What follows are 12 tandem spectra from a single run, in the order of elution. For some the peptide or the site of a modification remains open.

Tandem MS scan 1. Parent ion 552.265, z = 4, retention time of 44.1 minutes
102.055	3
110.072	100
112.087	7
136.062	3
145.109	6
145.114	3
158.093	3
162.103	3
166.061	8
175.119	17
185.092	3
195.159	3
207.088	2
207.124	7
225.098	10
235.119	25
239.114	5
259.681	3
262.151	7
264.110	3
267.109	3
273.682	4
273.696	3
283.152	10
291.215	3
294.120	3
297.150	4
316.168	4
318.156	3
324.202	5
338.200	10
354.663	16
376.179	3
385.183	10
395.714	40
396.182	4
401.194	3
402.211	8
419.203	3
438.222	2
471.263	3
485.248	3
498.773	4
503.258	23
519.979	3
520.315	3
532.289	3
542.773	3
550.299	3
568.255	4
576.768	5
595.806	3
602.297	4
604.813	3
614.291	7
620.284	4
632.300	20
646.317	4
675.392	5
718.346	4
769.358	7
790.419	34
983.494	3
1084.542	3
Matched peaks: immonium H at 110.07, b4 2+ at 395.71, b4 at 790.42, internal PH at 235.12, y5-H3PO4 at 503.26, y6-H3PO4 at 632.30, y1 at 175.12, y7-H3PO4 2+ at 385.18, b3 2+ at 338.20, y4-H3PO4 at 402.21, y7-H3PO4 at 769.36, internal PH-CO at 207.12, y2 at 262.15, immonium R-NH3 at 112.09, tag ion at 145.11, b3 at 675.39, internal HT at 239.11, b2 2+ at 273.68, internal HE at 267.11, y1-NH3 at 158.09, b8-H2O 2+ at 604.81, immonium E at 102.06, y10-H3PO4 2+ at 542.77, y10-H3PO4 at 1084.54, internal PHTTL at 550.30, y9-H3PO4 at 983.49
Putative peptide: (+144.10)-K(+144.10)EEDPHTTLHETAS(+79.97)SR (confidence 85%); alternatively (+144.10)-K(+144.10)EEDPHTTLHETASS(+79.97)R (confidence 10%); alternatively (+144.10)-K(+144.10)EEDPHTTLHET(+79.97)ASSR (confidence 5%)
Modified residues: an iTRAQ 4-plex tag on the N-terminus, an iTRAQ 4-plex tag on K1 and phosphorylation on S14
Bond coverage: 5 of 15
Observed mass: 2205.031 Da

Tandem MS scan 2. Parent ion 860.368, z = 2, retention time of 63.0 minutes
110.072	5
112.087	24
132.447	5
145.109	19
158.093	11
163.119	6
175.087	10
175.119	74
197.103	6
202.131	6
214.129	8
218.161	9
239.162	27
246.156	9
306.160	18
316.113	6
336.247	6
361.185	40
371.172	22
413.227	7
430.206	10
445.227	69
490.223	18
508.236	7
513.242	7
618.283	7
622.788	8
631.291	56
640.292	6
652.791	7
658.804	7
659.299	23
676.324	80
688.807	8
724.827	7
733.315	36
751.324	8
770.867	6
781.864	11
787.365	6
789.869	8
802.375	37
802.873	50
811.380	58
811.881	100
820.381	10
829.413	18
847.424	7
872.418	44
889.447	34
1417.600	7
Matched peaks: prec-H3PO4 2+ isotope at 811.88, y5 at 676.32, y1 at 175.12, y7 2+ at 445.23, prec-H3PO4 2+ at 811.38, y11-H3PO4 2+ at 631.29, y7-NH3 at 872.42, b2 at 361.19, b6-H3PO4 at 733.32, y7 at 889.45, immonium R-NH3 at 112.09, y5-NH3 at 659.30, tag ion at 145.11, y3-H2O at 490.22, y1-NH3 at 158.09, b3-H3PO4 at 430.21, a1 at 218.16, b1 at 246.16, y12-H3PO4 2+ at 688.81, internal GR at 214.13, b5-H3PO4 at 618.28, y3 at 508.24, y7-CH4SO 2+ at 413.23
Putative peptide: (+144.10)-TDS(+79.97)TSDGRPAWM(+15.99)R (confidence 60%); alternatively (+144.10)-TDST(+79.97)SDGRPAWM(+15.99)R (confidence 15%); alternatively (+144.10)-TDSTS(+79.97)DGRPAWM(+15.99)R (confidence 15%); alternatively (+144.10)-TDS(+79.97)TSDGRPAW(+15.99)MR (confidence 10%)
Protein: Cytoplasmic dynein 1 heavy chain 1 (Dync1h1, Q9JHU4)
Location: 4364-4376
Observed mass: 1718.721 Da

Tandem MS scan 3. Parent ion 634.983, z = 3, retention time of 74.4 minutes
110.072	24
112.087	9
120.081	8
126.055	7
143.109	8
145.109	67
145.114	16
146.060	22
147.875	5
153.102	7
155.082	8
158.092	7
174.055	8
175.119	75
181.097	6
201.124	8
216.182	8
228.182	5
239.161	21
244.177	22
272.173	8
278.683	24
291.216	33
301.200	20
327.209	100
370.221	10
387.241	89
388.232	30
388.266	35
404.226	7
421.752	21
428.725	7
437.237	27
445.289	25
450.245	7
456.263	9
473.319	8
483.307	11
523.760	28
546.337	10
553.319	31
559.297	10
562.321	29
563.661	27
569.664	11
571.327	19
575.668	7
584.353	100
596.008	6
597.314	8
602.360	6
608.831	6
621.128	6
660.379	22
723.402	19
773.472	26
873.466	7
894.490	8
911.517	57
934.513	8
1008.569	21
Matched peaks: b5-H3PO4 at 584.35, y5 2+ at 387.24, y1 at 175.12, tag ion at 145.11, b3 at 388.23, y9-H3PO4 2+ at 562.32, y5 at 773.47, b1 at 244.18, y6-H3PO4 2+ at 421.75, b2 at 301.20, b4-H2O at 483.31, b3-H2O at 370.22, immonium R-NH3 at 112.09, a1 at 216.18, y1-NH3 at 158.09, y3 at 404.23
Putative peptide: (+144.10)-VGSLT(+79.97)PPSS(+79.97)PK(+144.10)TQR (confidence 90%)
Modified residues: an iTRAQ 4-plex tag on the N-terminus, phosphorylation on T5, phosphorylation on S9 and an iTRAQ 4-plex tag on K11
Bond coverage: 6 of 13
Protein: AP2-associated protein kinase 1 (Aak1, Q3UHJ0)
Location: 614-627
Observed mass: 1901.927 Da

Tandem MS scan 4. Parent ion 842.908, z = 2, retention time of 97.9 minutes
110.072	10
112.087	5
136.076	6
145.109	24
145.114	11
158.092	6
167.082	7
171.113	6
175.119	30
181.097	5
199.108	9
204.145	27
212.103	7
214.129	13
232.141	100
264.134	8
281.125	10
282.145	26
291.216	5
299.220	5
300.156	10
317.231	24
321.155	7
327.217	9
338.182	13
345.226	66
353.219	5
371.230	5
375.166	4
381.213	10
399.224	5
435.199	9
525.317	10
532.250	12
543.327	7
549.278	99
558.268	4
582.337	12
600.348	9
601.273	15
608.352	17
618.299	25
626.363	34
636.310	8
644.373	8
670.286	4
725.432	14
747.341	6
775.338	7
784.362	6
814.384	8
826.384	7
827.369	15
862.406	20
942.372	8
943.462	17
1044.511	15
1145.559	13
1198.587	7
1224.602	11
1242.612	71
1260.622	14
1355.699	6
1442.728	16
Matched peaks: b1 at 232.14, y4 at 549.28, y11-H3PO4 at 1242.61, b2 at 345.23, b5-H2O at 626.36, y1 at 175.12, a1 at 204.15, internal PTT-H2O at 282.15, y5-H3PO4 at 618.30, tag ion at 145.11, a2 at 317.23, y8-H3PO4 at 943.46, y9-H3PO4 at 1044.51, b6-H2O at 725.43, y2 at 338.18, y10-H3PO4 at 1145.56, y4-NH3 at 532.25, b4-H2O at 525.32, internal PTT at 300.16, y3-NH3 at 435.20, b2-H2O at 327.22, internal PT at 199.11, b5 at 644.37, y7 at 942.37, y2-NH3 at 321.16, internal PN at 212.10, b4 at 543.33, y12-H3PO4 at 1355.70, internal PT-CO at 171.11, y6-H3PO4 at 747.34, immonium Y at 136.08, y1-NH3 at 158.09, immonium R-NH3 at 112.09, internal PT-H2O at 181.10, internal PTTV at 399.22, internal PNY at 375.17
Putative peptide: (+144.10)-SLPTTVPES(+79.97)PNYR (confidence 99%)
Modified residues: an iTRAQ 4-plex tag on the N-terminus and phosphorylation on S9
Bond coverage: 8 of 12
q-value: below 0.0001
Protein: La-related protein 1 (Larp1, Q6ZQ58)
Location: 743-755
Observed mass: 1683.801 Da

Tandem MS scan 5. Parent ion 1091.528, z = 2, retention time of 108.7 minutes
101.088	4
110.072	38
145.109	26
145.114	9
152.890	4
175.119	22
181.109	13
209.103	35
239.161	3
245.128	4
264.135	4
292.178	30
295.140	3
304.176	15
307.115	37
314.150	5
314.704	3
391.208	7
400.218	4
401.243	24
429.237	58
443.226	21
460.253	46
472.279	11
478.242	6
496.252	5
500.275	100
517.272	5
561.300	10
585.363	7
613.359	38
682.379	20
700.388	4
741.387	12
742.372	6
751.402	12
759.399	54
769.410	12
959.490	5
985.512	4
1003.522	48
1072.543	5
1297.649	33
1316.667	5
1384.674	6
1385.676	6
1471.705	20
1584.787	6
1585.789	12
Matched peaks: b3 at 500.28, b2 at 429.24, y7 at 759.40, y9 at 1003.52, y4 at 460.25, immonium H at 110.07, b4 at 613.36, internal HA at 209.10, y12-H3PO4 at 1297.65, b1 at 292.18, tag ion at 145.11, a2 at 401.24, y1 at 175.12, y4-NH3 at 443.23, b5-H2O at 682.38, internal HA-CO at 181.11, y7-H2O at 741.39, b6-H2O at 769.41, a3 at 472.28, y5 at 561.30, a4 at 585.36, y7-NH3 at 742.37, y10-H3PO4 at 1072.54, y9-H2O at 985.51, b5 at 700.39, y2-NH3 at 245.13
Putative peptide: (+144.10)-FHALSSPQS(+79.97)PFPTTPTSR (confidence 99%)
Modified residues: an iTRAQ 4-plex tag on the N-terminus and phosphorylation on S9
Bond coverage: 10 of 17
Protein: Signal-induced proliferation-associated 1-like protein 1 (Sipa1l1, Q8C0T5)
Location: 1539-1556
Observed mass: 2181.041 Da

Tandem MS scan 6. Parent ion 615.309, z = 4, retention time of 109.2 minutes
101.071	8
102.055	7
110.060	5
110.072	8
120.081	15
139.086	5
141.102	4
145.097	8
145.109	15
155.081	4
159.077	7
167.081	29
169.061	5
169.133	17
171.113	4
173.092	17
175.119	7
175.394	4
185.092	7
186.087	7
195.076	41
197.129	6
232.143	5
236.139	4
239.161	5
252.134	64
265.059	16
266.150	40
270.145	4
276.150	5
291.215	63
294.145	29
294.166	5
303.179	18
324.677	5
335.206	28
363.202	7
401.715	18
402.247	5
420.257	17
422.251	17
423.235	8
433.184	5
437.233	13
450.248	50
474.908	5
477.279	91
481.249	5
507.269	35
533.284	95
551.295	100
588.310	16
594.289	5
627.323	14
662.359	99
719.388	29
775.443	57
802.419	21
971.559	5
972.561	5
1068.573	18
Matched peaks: b4 at 551.30, y5 at 662.36, b4-H2O at 533.28, y3 at 477.28, internal TPA-H2O at 252.13, y1 at 291.22, y6 at 775.44, b3 at 450.25, b6 at 719.39, internal SP-H2O at 167.08, b7-H3PO4 at 802.42, b2 at 303.18, internal PV-CO at 169.13, y2 at 420.26, a3 at 422.25, internal AT at 173.09, y4-NH3 at 588.31, tag ion at 145.11, immonium F at 120.08, internal AT-CO at 145.10, immonium Q at 101.07, internal GQ at 186.09, internal TG at 159.08, internal SP at 185.09, immonium E at 102.06, internal PV at 197.13, y4-H2O 2+ at 294.17, y2-H2O at 402.25, y8 isotope at 972.56, b1 at 232.14, y8 at 971.56, internal TPA at 270.15, internal AT-H2O at 155.08, internal LG at 171.11
Putative peptide: (+144.10)-SAFTPAT(+79.97)ATGSSPSPVLGQGEK(+144.10) (confidence 90%)
Modified residues: an iTRAQ 4-plex tag on the N-terminus, phosphorylation on T7 and an iTRAQ 4-plex tag on K22
Bond coverage: 11 of 21
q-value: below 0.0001
Protein: Intersectin-1 (Itsn1, Q9Z0R4)
Location: 884-905
Observed mass: 2457.207 Da

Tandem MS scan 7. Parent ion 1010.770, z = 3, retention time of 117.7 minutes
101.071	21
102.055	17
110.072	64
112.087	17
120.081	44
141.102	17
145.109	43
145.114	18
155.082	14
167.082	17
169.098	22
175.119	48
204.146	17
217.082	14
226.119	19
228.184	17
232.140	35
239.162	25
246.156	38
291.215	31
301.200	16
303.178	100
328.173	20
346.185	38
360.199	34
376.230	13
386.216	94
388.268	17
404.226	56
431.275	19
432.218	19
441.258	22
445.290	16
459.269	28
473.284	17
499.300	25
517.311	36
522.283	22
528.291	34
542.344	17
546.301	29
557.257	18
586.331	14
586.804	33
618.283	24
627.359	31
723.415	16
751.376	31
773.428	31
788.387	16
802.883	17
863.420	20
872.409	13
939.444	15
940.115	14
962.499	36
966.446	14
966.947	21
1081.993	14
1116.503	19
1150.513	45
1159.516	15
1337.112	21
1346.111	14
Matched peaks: b2 at 303.18, b3-H2O at 386.22, b3 at 404.23, y1 at 175.12, tag ion at 145.11, b4 at 517.31, b1 at 232.14, y10 2+ at 586.80, b4-H2O at 499.30, y5 at 618.28, y9 2+ at 522.28, immonium Q at 101.07, y18-H3PO4 2+ isotope at 966.95, y3 at 432.22, immonium R-NH3 at 112.09, a1 at 204.15, immonium E at 102.06, y7 at 788.39, b5-H3PO4 at 586.33, y18-H3PO4 2+ at 966.45, a3 at 376.23, y16-H3PO4 2+ at 872.41
Putative peptide: (+144.10)-SATLS(+79.97)STESTAS(+79.97)GMQDEVRAVGEEQR (confidence 35%); alternatively (+144.10)-SATLSS(+79.97)TESTAS(+79.97)GMQDEVRAVGEEQR (confidence 25%); alternatively (+144.10)-SATLS(+79.97)STES(+79.97)TASGMQDEVRAVGEEQR (confidence 5%); alternatively (+144.10)-SATLSST(+79.97)ESTAS(+79.97)GMQDEVRAVGEEQR (confidence 5%)
Observed mass: 3029.288 Da

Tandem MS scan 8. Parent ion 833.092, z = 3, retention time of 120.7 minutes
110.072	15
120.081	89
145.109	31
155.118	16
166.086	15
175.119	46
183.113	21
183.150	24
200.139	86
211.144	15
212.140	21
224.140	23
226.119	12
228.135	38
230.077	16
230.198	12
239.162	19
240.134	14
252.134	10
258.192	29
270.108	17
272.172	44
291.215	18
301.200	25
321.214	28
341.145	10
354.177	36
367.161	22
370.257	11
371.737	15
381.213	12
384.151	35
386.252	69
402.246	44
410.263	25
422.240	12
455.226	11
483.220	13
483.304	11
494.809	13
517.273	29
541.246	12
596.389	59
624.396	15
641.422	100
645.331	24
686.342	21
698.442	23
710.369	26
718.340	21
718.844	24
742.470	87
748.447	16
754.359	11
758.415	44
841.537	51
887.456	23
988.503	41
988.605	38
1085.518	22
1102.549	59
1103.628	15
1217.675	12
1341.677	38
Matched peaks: y4 at 641.42, immonium F at 120.08, y5 at 742.47, b2 at 386.25, b4 at 596.39, y6 at 841.54, y1 at 175.12, y2 at 272.17, y7 at 988.61, tag ion at 145.11, b1 at 258.19, y4 2+ at 321.21, y11 2+ at 710.37, internal PL-CO at 183.15, internal DN at 230.08, internal PL at 211.14, y4-NH3 at 624.40, y8 at 1103.63, y5 2+ at 371.74, y7 2+ at 494.81, internal QP at 226.12, y9 at 1217.68, a1 at 230.20, b3 at 483.30, internal PK(+144.10) at 370.26
Putative peptide: (+144.10)-LQPLTS(+79.97)VDSDNDFVTPK(+144.10)PR (confidence 55%); alternatively (+144.10)-LQPLT(+79.97)SVDSDNDFVTPK(+144.10)PR (confidence 40%)
Protein: Condensin complex subunit 1 (Ncapd2, Q8K2Z4)
Location: 1315-1333
Observed mass: 2496.254 Da

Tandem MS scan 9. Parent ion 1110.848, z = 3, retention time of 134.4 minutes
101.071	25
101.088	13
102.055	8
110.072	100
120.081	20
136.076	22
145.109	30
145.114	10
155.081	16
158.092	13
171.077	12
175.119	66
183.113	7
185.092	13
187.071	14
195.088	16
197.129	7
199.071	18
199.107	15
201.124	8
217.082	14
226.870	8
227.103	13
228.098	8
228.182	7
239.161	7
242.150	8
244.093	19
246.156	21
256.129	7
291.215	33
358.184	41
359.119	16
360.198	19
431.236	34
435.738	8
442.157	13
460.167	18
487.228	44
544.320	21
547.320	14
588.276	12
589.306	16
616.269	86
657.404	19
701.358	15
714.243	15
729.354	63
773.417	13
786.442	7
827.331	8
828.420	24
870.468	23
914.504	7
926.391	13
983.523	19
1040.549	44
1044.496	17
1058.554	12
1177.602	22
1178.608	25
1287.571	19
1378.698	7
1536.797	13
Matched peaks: immonium H at 110.07, b5-H3PO4 at 616.27, y1 at 175.12, b6-H3PO4 at 729.35, b4-H3PO4 at 487.23, y10-H3PO4 at 1040.55, b3-H3PO4 at 358.18, y4 at 431.24, tag ion at 145.11, immonium Q at 101.07, y11-H3PO4 isotope at 1178.61, b7-H3PO4 at 828.42, y11-H3PO4 at 1177.60, y2 at 246.16, y5 at 544.32, y3 at 360.20, internal DAG at 244.09, y9-H3PO4 at 983.52, y6 at 657.40, b12-H3PO4 at 1287.57, internal TD-H2O at 199.07, b9-H3PO4 at 1044.50, internal DAGD at 359.12, y11-H3PO4 2+ at 589.31, internal HG at 195.09, b5 at 714.24, internal DA at 187.07, internal TD at 217.08, y1-NH3 at 158.09, b7 at 926.39, internal LQ at 242.15, immonium E at 102.06, b6 at 827.33, internal VT at 201.12, y7 at 786.44, internal VT-H2O at 183.11, y8 at 914.50
Putative peptide: (+144.10)-SGS(+79.97)EEIVTDAGDLQAGTSLHGS(+79.97)QELLANAR (confidence 75%); alternatively (+144.10)-S(+79.97)GSEEIVTDAGDLQAGTSLHGS(+79.97)QELLANAR (confidence 15%)
Observed mass: 3329.522 Da

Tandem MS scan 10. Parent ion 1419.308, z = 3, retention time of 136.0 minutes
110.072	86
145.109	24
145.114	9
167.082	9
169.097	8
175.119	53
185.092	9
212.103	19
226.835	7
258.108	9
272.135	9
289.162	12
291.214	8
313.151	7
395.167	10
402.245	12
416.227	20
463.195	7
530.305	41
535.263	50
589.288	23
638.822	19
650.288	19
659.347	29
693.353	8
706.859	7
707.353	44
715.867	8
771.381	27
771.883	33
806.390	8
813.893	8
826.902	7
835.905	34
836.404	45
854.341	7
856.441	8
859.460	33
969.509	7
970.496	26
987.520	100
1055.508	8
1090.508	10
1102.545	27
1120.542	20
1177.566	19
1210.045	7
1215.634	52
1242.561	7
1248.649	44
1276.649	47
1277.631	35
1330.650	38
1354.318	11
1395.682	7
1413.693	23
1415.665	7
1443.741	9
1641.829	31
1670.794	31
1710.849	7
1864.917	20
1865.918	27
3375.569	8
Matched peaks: y8 at 987.52, immonium H at 110.07, y1 at 175.12, y10 at 1215.63, b3 at 535.26, b10 at 1276.65, b13 2+ isotope at 836.40, a10 at 1248.65, b11 2+ at 707.35, y4 at 530.31, y11 at 1330.65, b13 2+ at 835.91, y7 at 859.46, b12 2+ isotope at 771.88, b13 at 1670.79, y14 at 1641.83, y5 at 659.35, b12 2+ at 771.38, y17-H3PO4 isotope at 1865.92, y9 at 1102.55, y8-NH3 at 970.50, tag ion at 145.11, b9 2+ at 589.29, b11 at 1413.69, y17-H3PO4 at 1864.92, b8 at 1120.54, b4 at 650.29, internal PN at 212.10, b9 at 1177.57, b10 2+ at 638.82, y2 at 289.16, y3 at 402.25, internal HQE at 395.17, internal QE at 258.11, y12 at 1443.74, y2-NH3 at 272.14, b5 at 806.39, b11-H2O at 1395.68, y15-H3PO4 at 1710.85, internal PNT at 313.15, y8-H2O at 969.51, b13-H2O 2+ at 826.90
Putative peptide: (+144.10)-FQDDRVTNGVHQEPNTGSS(+79.97)PGS(+79.97)PTLDIDQSIEQLNR (confidence 70%); alternatively (+144.10)-FQDDRVTNGVHQEPNTGS(+79.97)SPGS(+79.97)PTLDIDQSIEQLNR (confidence 15%); alternatively (+144.10)-FQDDRVTNGVHQEPNT(+79.97)GSSPGS(+79.97)PTLDIDQSIEQLNR (confidence 10%)
Protein: Tensin-3 (Tns3, Q5SSZ5)
Location: 669-704
Observed mass: 4254.902 Da

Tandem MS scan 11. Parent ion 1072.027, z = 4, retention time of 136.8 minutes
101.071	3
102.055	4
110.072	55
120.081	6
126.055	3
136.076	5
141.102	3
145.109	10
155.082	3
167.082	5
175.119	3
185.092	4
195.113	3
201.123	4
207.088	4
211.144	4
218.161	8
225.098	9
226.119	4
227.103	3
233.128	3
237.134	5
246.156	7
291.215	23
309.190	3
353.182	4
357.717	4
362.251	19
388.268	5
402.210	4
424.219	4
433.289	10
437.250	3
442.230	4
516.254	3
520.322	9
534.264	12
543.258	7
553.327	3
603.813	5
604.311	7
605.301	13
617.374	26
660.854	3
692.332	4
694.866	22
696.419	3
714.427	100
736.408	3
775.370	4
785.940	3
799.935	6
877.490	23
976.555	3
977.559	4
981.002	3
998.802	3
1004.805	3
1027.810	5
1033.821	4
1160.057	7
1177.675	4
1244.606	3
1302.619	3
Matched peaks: y6 at 714.43, immonium H at 110.07, y5 at 617.37, y1 at 291.22, y7 at 877.49, b13-H3PO4 2+ at 694.87, y2 at 362.25, b5 at 605.30, b4 at 534.26, y3 at 433.29, tag ion at 145.11, y4 at 520.32, internal HS at 225.10, a1 at 218.16, b1 at 246.16, b11 2+ isotope at 604.31, b15-H3PO4 2+ at 799.94, internal VH at 237.13, b11 2+ at 603.81, immonium Y at 136.08, internal PS-H2O at 167.08, internal PS at 185.09, b6 at 692.33, internal PPSAA at 424.22, b7-H2O at 775.37, internal HS-H2O at 207.09, b3-H2O at 402.21, internal PPSA at 353.18, immonium E at 102.06, internal PI at 211.14, internal IS at 201.12, y6 2+ at 357.72, b4-H2O at 516.25, b23-H3PO4 2+ at 1244.61, y8 at 976.56, internal PP at 195.11, immonium Q at 101.07, y6-H2O at 696.42, internal VHSL at 437.25, y5 2+ at 309.19
Putative peptide: (+144.10)-TSSNASTISGRLS(+79.97)PIMTEQDDLGDGDVHSLVYPPSAAK(+144.10) (confidence 85%)
Modified residues: an iTRAQ 4-plex tag on the N-terminus, phosphorylation on S13 and an iTRAQ 4-plex tag on K38
Bond coverage: 13 of 37
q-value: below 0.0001
Protein: Forkhead box protein O1 (Foxo1, Q9R1E0)
Location: 314-351
Observed mass: 4284.079 Da

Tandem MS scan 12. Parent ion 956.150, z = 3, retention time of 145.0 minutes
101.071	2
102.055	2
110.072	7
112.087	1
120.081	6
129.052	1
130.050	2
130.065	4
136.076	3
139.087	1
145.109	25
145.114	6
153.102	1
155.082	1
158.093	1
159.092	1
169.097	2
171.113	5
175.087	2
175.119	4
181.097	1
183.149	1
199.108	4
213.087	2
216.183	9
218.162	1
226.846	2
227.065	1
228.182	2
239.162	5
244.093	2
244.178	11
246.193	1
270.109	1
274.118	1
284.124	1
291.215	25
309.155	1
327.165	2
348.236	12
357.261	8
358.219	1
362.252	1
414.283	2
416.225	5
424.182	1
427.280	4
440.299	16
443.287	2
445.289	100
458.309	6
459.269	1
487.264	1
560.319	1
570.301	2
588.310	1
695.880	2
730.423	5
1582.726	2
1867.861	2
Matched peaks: y3 at 445.29, tag ion at 145.11, y1 at 291.22, b3-H2O at 440.30, y2 at 348.24, b1 at 244.18, a1 at 216.18, b2 at 357.26, b3 at 458.31, internal GL at 171.11, y6 at 730.42, y3-H2O at 427.28, internal TP at 199.11, immonium Q at 101.07, internal PTQ at 327.17, y13 at 1582.73, internal DP at 213.09, internal DPG at 270.11, y4 at 560.32, immonium W at 159.09, internal PTQ-H2O at 309.16, internal TP-H2O at 181.10, immonium R-NH3 at 112.09, internal PG at 155.08
Putative peptide: (+144.10)-VLTPTQVMNRPSSIS(+79.97)WDGLDPGK(+144.10) (confidence 40%); alternatively (+144.10)-VLTPTQVMNRPSS(+79.97)ISWDGLDPGK(+144.10) (confidence 25%); alternatively (+144.10)-VLTPTQVMNRPS(+79.97)SISWDGLDPGK(+144.10) (confidence 15%)
Protein: Phosphatidylethanolamine-binding protein 1 (Pebp1, P70296)
Location: 40-62
Observed mass: 2865.428 Da

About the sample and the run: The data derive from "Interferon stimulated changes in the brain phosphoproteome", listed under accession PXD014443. The sample is from Mus musculus. Experimental condition: material: primary astrocytes; extract: singly phosphorylated peptides; fraction: 2. Cleavage enzyme: trypsin. Acquisition instrument: Q Exactive.